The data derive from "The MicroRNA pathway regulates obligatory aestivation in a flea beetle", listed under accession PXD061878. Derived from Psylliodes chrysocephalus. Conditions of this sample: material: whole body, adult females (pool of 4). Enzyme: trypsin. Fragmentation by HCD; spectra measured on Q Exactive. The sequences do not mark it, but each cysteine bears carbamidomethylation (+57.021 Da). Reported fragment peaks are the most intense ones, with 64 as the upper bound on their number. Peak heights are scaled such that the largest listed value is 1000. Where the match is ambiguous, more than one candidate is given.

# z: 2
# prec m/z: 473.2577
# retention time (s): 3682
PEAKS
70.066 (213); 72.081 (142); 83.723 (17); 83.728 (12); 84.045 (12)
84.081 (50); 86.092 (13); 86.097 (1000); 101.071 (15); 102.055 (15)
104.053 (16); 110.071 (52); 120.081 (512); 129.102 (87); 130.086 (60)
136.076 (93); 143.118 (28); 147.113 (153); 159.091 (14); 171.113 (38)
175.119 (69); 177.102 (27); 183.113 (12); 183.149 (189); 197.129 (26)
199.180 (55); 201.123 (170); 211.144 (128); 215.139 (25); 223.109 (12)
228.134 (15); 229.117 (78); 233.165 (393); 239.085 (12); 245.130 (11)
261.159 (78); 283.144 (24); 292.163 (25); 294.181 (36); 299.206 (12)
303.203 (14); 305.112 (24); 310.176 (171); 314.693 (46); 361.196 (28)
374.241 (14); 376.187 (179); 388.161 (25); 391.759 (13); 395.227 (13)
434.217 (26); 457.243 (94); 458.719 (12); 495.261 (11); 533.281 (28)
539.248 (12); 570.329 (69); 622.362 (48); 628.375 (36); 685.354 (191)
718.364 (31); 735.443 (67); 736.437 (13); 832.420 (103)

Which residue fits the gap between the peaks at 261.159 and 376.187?
That is a gap of 115.028, so it matches aspartate (D) (residue mass 115.027).

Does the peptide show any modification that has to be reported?
No, there is none to report.

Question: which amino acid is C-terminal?
Lysine, written K.

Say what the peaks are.
147.113 (y(1)+); 310.176 (y(2)+); 457.243 (y(3)+); 570.329 (y(4)+); 685.354 (y(5)+); 832.420 (y(6)+); 261.159 (b(2)+); 376.187 (b(3)+); 129.102 (y(1)-H2O+); 130.086 (y(1)-NH3+); 292.163 (y(2)-H2O+); 233.165 (a(2)+); 201.123 (int DL-CO); 229.117 (int DL); 539.248 (int DLFY); 84.081 (immonium K-NH3); 86.097 (immonium L/I); 120.081 (immonium F); 136.076 (immonium Y)

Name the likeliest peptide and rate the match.
LFDLFYK
Confidence: 99%
Other possibilities: none found

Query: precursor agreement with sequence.
Theoretical m/z 473.2577; mass error +0.1 ppm.

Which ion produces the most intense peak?
Ion: immonium L/I. m/z: 86.097. Corresponds to the immonium ion of leucine or isoleucine.